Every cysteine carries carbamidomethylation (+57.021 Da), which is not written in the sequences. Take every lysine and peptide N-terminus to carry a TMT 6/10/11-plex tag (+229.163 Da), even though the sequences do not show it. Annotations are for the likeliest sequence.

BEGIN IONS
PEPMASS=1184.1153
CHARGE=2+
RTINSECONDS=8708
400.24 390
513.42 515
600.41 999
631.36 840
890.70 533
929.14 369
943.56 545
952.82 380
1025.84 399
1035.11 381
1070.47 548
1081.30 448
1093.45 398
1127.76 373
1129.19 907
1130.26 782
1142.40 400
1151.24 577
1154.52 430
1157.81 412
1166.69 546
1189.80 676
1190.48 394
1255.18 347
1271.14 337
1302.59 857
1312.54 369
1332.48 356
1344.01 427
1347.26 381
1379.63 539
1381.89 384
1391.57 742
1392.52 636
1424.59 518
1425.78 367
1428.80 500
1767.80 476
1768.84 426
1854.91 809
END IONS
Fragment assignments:
631.36  y5
1424.59  y12
1767.80  y15
1854.91  y16
400.24  b2
513.42  b3
600.41  b4
943.56  b7
1425.78  y12 M+1
1768.84  y15 M+1
Rank 1: VAISPFVCLSGNFDDDLLR
Probability: 90%
Next best: nothing close
Mods: only the fixed ones; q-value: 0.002; Precursor neutral mass: 2366.216 Da

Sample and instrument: Sample source (organism): Homo sapiens. Protease used: trypsin. Run on Orbitrap Fusion, fragmented with CID. Fragments were measured at unit resolution, so match them within 0.5 m/z.